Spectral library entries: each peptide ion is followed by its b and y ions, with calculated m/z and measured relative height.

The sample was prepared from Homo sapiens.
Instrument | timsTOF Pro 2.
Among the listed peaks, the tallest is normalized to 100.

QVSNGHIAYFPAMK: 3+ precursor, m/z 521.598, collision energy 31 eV
278.153: 64 = y2
349.190: 59 = y3
446.243: 73 = y4
486.231: 48 = b5
539.281: 60 = y9^2
593.312: 28 = y5
623.290: 100 = b6
624.813: 35 = y11^2
668.329: 64 = y12^2
717.864: 23 = y13^2
756.375: 72 = y6
807.411: 36 = b8
827.412: 71 = y7
940.496: 41 = y8
1134.576: 27 = y10

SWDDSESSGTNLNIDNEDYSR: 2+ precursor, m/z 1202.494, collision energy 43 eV
274.119: 97 = b2
389.146: 56 = b3
504.173: 67 = b4
540.241: 81 = y4
591.205: 100 = b5
720.247: 36 = b6
894.311: 16 = b8
898.354: 63 = y7
1125.481: 36 = y9
1166.423: 95 = b11
1279.507: 81 = b12
1352.608: 79 = y11

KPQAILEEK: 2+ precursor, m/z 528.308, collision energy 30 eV
276.155: 75 = y2
354.214: 19 = b3
405.198: 14 = y3
425.251: 32 = b4
518.282: 11 = y4
538.335: 58 = b5
631.366: 68 = y5
651.419: 37 = b6
702.403: 52 = y6
780.461: 62 = b7
830.462: 46 = y7
909.504: 72 = b8
927.515: 100 = y8

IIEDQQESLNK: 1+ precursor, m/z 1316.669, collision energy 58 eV
461.272: 100 = y4
590.314: 88 = y5
599.304: 74 = b5
718.373: 19 = y6
846.432: 44 = y7
856.405: 81 = b7
943.437: 47 = b8
961.458: 46 = y8
1056.521: 44 = b9
1090.501: 47 = y9
1170.564: 35 = b10

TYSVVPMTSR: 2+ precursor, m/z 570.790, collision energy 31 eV
265.118: 12 = b2
352.150: 7 = b3
363.199: 3 = y3
451.219: 7 = b4
494.239: 11 = y4
550.287: 3 = b5
591.292: 100 = y5
690.360: 46 = y6
778.380: 2 = b7
789.429: 10 = y7
876.461: 42 = y8
1039.524: 3 = y9

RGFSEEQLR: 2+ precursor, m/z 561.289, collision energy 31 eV
416.262: 63 = y3
448.230: 64 = b4
545.304: 48 = y4
577.273: 28 = b5
706.315: 100 = b6
761.379: 40 = y6
834.374: 52 = b7
908.447: 54 = y7
947.458: 10 = b8
965.469: 69 = y8

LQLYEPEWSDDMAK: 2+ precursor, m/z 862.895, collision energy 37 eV
242.150: 40 = b2
349.190: 44 = y3
355.234: 83 = b3
464.217: 58 = y4
518.297: 45 = b4
579.244: 37 = y5
647.340: 28 = b5
666.276: 61 = y6
852.356: 46 = y7
1059.515: 39 = b8
1078.451: 100 = y9
1207.494: 43 = y10
1370.557: 24 = y11
1483.641: 20 = y12

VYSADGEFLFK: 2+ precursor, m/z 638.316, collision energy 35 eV
263.139: 55 = b2
294.181: 33 = y2
350.171: 23 = b3
407.265: 23 = y3
536.235: 25 = b5
554.334: 26 = y4
593.257: 9 = b6
683.376: 26 = y5
722.299: 10 = b7
740.398: 60 = y6
855.425: 85 = y7
926.462: 40 = y8
1013.494: 100 = y9
1129.520: 23 = b10
1176.557: 31 = y10

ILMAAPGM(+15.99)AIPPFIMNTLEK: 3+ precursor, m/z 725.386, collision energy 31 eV
500.290: 33 = b5
546.792: 49 = y9^2
595.318: 100 = y10^2
735.371: 28 = y6
760.896: 50 = y13^2
789.407: 31 = y14^2
801.400: 22 = b8
848.455: 25 = y7
872.437: 31 = b9
873.452: 43 = y16^2
985.521: 6 = b10
1092.576: 6 = y9
1189.629: 11 = y10

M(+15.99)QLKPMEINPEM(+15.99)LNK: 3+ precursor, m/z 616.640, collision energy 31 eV
374.189: 93 = y6^2
389.185: 71 = b3
437.712: 41 = b7^2
494.254: 64 = b8^2
517.280: 86 = b4
521.275: 50 = y4
551.275: 75 = b9^2
599.802: 100 = b10^2
747.371: 97 = y6
861.413: 25 = y7
874.416: 44 = b7
987.500: 32 = b8

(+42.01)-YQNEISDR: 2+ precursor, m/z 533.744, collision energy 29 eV
377.178: 53 = y3
448.183: 34 = b3
490.262: 38 = y4
577.225: 39 = b4
619.305: 100 = y5
690.309: 27 = b5
861.406: 11 = y7

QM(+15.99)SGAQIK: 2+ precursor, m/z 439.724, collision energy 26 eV
260.197: 85 = y2
388.255: 100 = y3
420.155: 68 = b4
459.293: 59 = y4
491.192: 75 = b5
516.314: 59 = y5
603.346: 82 = y6
619.250: 28 = b6
732.334: 41 = b7
750.381: 47 = y7